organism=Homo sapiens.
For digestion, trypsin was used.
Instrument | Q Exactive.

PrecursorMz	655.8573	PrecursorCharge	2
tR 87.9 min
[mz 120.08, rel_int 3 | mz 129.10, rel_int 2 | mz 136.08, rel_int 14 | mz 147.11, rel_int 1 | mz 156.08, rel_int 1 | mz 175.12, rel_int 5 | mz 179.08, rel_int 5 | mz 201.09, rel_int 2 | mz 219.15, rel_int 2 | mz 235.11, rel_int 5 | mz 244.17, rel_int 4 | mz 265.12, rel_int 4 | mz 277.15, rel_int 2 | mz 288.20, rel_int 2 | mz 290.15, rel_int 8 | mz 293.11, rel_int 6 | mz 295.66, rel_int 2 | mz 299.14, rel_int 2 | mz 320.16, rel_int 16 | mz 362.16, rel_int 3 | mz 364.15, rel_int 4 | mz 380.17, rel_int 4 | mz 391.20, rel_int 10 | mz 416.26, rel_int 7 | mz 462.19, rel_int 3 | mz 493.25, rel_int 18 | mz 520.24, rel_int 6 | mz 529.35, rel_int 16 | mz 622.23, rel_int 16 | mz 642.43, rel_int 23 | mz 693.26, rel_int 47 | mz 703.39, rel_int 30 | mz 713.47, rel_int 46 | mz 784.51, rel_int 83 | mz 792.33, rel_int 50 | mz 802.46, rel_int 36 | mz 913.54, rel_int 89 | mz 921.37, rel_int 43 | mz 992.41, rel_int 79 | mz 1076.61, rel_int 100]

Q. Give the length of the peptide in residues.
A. It contains 11 residues.

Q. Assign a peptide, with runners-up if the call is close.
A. AYYEAALLQLR (prob. 99%)

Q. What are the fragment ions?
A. 136.08 Imm-Y | 175.12 y1 | 201.09 int(EA) | 235.11 b2 | 265.12 int(YE-CO) | 288.20 y2 | 293.11 int(YE) | 364.15 int(YEA) | 416.26 y3 | 529.35 y4 | 642.43 y5 | 713.47 y6 | 784.51 y7 | 913.54 y8 | 1076.61 y9

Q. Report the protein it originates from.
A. Laminin subunit alpha-5 (LAMA5, O15230), residues 1016 to 1026.

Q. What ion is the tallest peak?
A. Assignment for m/z 1076.61: y9, i.e. the last 9 residues (YEAALLQLR), charge 1+.